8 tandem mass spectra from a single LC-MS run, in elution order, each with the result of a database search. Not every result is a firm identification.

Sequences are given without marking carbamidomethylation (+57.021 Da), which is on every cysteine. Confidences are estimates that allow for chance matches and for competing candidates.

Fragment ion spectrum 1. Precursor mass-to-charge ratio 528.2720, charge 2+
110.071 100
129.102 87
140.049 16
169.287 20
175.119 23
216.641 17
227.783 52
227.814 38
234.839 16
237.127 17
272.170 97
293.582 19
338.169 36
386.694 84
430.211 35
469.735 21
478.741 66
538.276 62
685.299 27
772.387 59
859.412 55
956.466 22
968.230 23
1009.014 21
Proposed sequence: VPSPHHEPR
Confidence: 99%
Ions assigned: 110.071 H immonium, 175.119 y1, 272.170 y2, 338.169 y5²⁺, 386.694 y6²⁺, 430.211 y7²⁺, 469.735 y8-H2O²⁺, 478.741 y8²⁺, 538.276 y4, 685.299 internal-PSPHHE, 772.387 y6, 859.412 y7, 956.466 y8

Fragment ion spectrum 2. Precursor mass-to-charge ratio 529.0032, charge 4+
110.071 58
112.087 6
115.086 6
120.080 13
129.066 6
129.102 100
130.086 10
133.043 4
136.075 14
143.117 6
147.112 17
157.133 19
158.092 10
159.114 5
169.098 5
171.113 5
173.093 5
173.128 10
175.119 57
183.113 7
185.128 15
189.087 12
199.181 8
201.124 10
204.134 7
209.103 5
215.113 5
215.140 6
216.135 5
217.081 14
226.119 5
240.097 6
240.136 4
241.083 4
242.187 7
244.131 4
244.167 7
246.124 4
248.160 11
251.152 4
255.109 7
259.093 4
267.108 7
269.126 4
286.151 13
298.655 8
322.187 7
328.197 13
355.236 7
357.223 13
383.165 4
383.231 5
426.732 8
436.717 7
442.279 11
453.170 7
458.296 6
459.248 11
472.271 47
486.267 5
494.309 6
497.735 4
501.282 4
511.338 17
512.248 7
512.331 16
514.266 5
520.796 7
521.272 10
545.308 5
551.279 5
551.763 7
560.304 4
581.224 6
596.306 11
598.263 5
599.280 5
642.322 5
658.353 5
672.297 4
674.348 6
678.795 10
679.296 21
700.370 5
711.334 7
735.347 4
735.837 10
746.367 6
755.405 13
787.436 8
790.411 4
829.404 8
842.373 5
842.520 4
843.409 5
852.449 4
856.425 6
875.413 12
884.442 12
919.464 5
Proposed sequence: HEDAQKAVDEMNGKELNGK
Confidence: 90%
Ions assigned: 110.071 H immonium, 129.102 y1-H2O, 130.086 y1-NH3, 147.112 y1, 204.134 y2, 216.135 y4²⁺, 267.108 b2, 453.170 b4, 497.735 b9²⁺, 551.279 y10-H2O²⁺, 551.763 y10-NH3²⁺, 560.304 y5, 581.224 b5, 599.280 b16³⁺

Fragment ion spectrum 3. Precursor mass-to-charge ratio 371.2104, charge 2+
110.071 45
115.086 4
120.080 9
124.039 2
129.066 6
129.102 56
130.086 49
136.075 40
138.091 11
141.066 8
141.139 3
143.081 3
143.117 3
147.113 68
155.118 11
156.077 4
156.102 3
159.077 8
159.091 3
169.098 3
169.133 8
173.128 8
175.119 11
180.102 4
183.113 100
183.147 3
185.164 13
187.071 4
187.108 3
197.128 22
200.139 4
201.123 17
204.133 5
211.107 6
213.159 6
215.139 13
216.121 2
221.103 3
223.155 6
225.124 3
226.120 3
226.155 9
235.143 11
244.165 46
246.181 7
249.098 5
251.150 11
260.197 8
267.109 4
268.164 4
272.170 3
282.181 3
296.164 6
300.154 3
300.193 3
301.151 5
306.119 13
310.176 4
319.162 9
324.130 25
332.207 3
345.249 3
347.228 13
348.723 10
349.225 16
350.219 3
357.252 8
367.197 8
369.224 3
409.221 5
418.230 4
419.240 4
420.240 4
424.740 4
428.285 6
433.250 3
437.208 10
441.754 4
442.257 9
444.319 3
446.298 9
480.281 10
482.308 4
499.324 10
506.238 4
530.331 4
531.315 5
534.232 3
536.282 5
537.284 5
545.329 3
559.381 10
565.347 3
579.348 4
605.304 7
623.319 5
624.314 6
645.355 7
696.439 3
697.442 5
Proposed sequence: (ac)-APVGVEK
Confidence: 45%
Other contenders: other (55%)
Ions assigned: 129.102 y1-H2O, 130.086 y1-NH3, 147.113 y1, 183.113 a2, 211.107 b2, 282.181 a3, 310.176 b3, 367.197 b4, 531.315 y5
Apparently also in the isolation window: EVGEHLVSIK, charge 3, m/z 370.88; its peaks: 260.197 y2, 347.228 y3, 446.298 y4, 559.381 y5, 696.439 y6

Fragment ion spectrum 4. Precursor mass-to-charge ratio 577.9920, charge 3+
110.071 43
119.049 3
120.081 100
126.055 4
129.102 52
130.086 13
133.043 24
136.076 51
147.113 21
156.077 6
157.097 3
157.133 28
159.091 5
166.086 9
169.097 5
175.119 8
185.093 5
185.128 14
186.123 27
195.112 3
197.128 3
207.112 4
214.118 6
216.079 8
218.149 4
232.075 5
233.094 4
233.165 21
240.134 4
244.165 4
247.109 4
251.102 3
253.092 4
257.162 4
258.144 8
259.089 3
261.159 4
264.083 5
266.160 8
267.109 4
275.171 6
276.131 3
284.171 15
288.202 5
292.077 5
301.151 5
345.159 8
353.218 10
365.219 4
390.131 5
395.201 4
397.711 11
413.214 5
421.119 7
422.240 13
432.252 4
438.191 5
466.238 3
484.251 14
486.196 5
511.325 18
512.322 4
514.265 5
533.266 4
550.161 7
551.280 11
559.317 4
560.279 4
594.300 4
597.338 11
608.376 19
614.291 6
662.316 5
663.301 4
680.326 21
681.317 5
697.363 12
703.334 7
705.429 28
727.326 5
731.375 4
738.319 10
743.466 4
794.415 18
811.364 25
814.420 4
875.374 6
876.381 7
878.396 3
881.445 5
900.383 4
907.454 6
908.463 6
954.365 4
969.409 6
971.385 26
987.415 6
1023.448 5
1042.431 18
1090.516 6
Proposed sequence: NVGKDPLTTTPPPPVAK
Confidence: 90%
Ions assigned: 129.102 y1-H2O, 130.086 y1-NH3, 147.113 y1, 186.123 a2, 214.118 b2, 218.149 y2, 353.218 y7²⁺, 511.325 y5, 514.265 b5, 608.376 y6, 705.429 y7
Apparently also in the isolation window: FLQDHGSDSFLAEHK, charge 3, m/z 577.61; its peaks: 261.159 b2, 284.171 y2, 413.214 y3, 484.251 y4, 597.338 y5, 900.383 b8, 987.415 b9, 1090.516 y10

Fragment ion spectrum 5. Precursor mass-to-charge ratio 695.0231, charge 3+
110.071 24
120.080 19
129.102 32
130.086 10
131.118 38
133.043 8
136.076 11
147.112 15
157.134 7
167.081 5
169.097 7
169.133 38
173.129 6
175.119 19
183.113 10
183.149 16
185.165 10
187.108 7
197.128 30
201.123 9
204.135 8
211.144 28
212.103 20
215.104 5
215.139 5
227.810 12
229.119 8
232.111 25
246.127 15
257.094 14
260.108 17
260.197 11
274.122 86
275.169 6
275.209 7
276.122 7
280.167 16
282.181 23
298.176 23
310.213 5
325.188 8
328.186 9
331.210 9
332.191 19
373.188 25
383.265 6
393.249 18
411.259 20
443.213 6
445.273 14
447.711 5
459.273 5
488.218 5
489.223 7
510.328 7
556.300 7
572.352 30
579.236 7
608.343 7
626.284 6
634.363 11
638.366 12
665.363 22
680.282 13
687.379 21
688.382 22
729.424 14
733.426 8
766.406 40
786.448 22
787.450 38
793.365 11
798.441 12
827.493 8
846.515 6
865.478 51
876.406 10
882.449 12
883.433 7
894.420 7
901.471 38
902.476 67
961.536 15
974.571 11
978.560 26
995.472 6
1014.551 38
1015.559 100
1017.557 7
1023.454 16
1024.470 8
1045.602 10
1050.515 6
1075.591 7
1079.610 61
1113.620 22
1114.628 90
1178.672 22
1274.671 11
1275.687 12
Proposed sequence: FRCDTLTEVDLVDLMKK
Confidence: 90%
Ions assigned: 120.080 F immonium, 129.102 y1-H2O, 130.086 y1-NH3, 133.043 C(cam) immonium, 147.112 y1, 275.209 y2, 447.711 b7²⁺, 579.236 b4, 634.363 y5, 680.282 b5, 733.426 y6, 793.365 b6, 846.515 y7, 876.406 b7-H2O, 894.420 b7, 961.536 y8, 1023.454 b8
Apparently also in the isolation window: IPVTIVTGYLGAGK, charge 2, m/z 694.91; its peaks: 204.135 y2, 211.144 b2, 275.169 y3, 310.213 b3, 332.191 y4, 411.259 b4, 608.343 y6, 665.363 y7, 766.406 y8, 865.478 y9, 978.560 y10, 1079.610 y11, 1178.672 y12

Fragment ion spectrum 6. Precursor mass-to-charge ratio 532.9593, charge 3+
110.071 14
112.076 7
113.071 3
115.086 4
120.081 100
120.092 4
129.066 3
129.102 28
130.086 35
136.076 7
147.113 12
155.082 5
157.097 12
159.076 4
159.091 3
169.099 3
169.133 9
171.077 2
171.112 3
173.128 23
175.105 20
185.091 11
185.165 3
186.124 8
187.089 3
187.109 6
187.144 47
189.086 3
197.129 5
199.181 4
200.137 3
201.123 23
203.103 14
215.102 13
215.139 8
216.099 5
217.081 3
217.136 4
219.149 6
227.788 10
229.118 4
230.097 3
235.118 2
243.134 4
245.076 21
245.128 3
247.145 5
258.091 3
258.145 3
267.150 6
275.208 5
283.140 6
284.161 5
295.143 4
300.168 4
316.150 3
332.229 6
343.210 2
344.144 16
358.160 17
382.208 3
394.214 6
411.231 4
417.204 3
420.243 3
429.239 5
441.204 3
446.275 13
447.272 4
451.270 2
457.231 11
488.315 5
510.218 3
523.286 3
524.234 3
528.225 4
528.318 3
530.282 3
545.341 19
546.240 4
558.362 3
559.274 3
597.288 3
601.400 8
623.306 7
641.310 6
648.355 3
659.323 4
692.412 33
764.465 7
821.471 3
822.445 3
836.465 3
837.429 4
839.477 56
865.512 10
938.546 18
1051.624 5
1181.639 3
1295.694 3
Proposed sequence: TTVDELVFFVNGKK
Confidence: 99%
Ions assigned: 120.081 F immonium, 129.102 y1-H2O, 130.086 y1-NH3, 147.113 y1, 173.128 internal-TV-CO, 175.105 a2, 185.091 b2-H2O, 186.124 internal-GK, 187.109 internal-VD-CO, 201.123 internal-TV, 203.103 b2, 215.102 internal-VD, 215.139 internal-EL-CO, 217.081 internal-DE-CO, 219.149 internal-VF-CO, 243.134 internal-EL, 245.076 internal-DE, 247.145 internal-VF, 267.150 internal-FF-CO, 275.208 y2, 284.161 b3-H2O, 295.143 internal-FF, 300.168 internal-NGK, 316.150 internal-TVD, 332.229 y3, 344.144 internal-VDE, 358.160 internal-DEL, 394.214 internal-VFF, 417.204 b4, 420.243 y7²⁺, 446.275 y4, 457.231 internal-VDEL, 528.225 b5-H2O, 528.318 y5-NH3, 545.341 y5, 546.240 b5, 641.310 b6-H2O, 648.355 y11²⁺, 659.323 b6, 692.412 y6, 822.445 y7-NH3, 839.477 y7, 938.546 y8, 1051.624 y9, 1295.694 y11

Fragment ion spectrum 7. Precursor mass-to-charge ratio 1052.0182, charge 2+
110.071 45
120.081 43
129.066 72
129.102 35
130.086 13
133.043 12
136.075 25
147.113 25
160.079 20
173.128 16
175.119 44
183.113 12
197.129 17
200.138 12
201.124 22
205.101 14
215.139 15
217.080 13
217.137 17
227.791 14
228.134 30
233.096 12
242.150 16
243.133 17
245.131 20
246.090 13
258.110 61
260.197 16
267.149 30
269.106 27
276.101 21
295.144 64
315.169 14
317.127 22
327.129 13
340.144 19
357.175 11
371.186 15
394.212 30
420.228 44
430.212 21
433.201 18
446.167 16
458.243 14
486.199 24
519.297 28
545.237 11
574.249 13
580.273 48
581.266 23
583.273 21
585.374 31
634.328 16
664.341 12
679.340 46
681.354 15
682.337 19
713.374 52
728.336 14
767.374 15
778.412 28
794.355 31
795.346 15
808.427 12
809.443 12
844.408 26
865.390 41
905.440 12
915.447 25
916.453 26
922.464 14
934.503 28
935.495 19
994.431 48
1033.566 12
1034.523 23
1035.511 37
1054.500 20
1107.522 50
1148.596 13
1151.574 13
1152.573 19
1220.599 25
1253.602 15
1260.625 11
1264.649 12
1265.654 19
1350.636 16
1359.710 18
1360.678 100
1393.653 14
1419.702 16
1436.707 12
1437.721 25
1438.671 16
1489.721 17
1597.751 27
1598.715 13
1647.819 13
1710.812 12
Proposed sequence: FFVLCGDLVHAMPGTPWR
Confidence: 99%
Ions assigned: 110.071 H immonium, 120.081 F immonium, 133.043 C(cam) immonium, 175.119 y1, 267.149 a2, 295.144 b2, 394.212 b3, 458.243 y3, 713.374 y6, 844.408 y7, 915.447 y8, 916.453 y8+i, 1151.574 y10, 1264.649 y11, 1436.707 y13
Apparently also in the isolation window: GAELSEENSEGGLHVDLAQIIEACDVCLK, charge 3, m/z 1052.83; its peaks: 129.066 b2, 147.113 y1, 258.110 b3, 260.197 y2, 420.228 y3, 519.297 y4, 794.355 y6, 865.390 y7, 994.431 y8, 1107.522 y9, 1220.599 y10, 1419.702 y12

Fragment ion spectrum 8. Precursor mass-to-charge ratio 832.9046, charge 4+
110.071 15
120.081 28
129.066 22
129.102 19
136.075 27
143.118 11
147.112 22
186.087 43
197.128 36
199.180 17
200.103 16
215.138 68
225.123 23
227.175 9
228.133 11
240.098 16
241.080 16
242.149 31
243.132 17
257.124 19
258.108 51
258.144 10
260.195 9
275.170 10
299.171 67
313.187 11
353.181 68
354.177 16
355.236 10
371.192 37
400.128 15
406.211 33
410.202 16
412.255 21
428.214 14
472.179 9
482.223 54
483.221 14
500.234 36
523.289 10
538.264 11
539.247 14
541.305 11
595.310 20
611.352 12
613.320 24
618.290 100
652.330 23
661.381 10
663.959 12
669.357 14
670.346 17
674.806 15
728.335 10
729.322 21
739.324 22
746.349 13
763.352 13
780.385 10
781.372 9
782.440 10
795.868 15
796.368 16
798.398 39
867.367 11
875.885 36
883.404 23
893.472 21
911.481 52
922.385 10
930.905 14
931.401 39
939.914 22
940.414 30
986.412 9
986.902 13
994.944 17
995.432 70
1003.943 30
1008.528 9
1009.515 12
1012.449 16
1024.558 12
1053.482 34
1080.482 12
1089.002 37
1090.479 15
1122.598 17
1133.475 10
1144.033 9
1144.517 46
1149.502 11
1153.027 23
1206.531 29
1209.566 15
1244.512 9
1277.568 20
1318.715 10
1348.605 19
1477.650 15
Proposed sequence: EIQELGQLIQAVQQCIEAAGHEHQPDMQK
Confidence: 99%
Ions assigned: 110.071 H immonium, 129.066 internal-AG, 129.102 y1-H2O, 147.112 y1, 186.087 internal-GQ, 199.180 internal-LI-CO, 200.103 internal-QA, 215.138 a2, 225.123 b2-H2O, 227.175 internal-LI, 228.133 internal-VQ, 240.098 internal-QE-H2O, 242.149 internal-IQ, 243.132 b2, 257.124 internal-QQ, 258.108 internal-QE, 258.144 y2-NH3, 275.170 y2, 299.171 internal-LGQ, 313.187 internal-IQA, 353.181 b3-H2O, 355.236 internal-QLI, 371.192 b3, 406.211 y3, 412.255 internal-LGQL, 428.214 internal-QELG, 482.223 b4-H2O, 500.234 b4, 595.310 b5-H2O, 613.320 b5, 618.290 y5, 652.330 b6-H2O, 670.346 b6, 674.806 y12²⁺, 728.335 y6-H2O, 729.322 y6-NH3, 739.324 y13²⁺, 746.349 y6, 780.385 b7-H2O, 781.372 b7-NH3, 795.868 y14²⁺, 796.368 y14²⁺+i, 798.398 b7, 867.367 y15-NH3²⁺, 875.885 y15²⁺, 883.404 y7, 893.472 b8-H2O, 911.481 b8, 930.905 y16-H2O²⁺, 931.401 y16-NH3²⁺, 939.914 y16²⁺, 940.414 y16²⁺+i, 994.944 y17-H2O²⁺, 995.432 y8-NH3, 1003.943 y17²⁺, 1012.449 y8, 1024.558 b9, 1053.482 y18²⁺, 1080.482 y19-NH3²⁺, 1089.002 y19²⁺, 1144.517 y20-NH3²⁺, 1149.502 y9, 1153.027 y20²⁺, 1206.531 y10, 1209.566 y21²⁺, 1277.568 y11, 1348.605 y12, 1477.650 y13

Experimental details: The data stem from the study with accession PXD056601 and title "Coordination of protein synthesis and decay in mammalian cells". Sample source (organism): Mus musculus. Protein cleavage by trypsin. The spectra come from Orbitrap Exploris 480, and fragmentation was by HCD.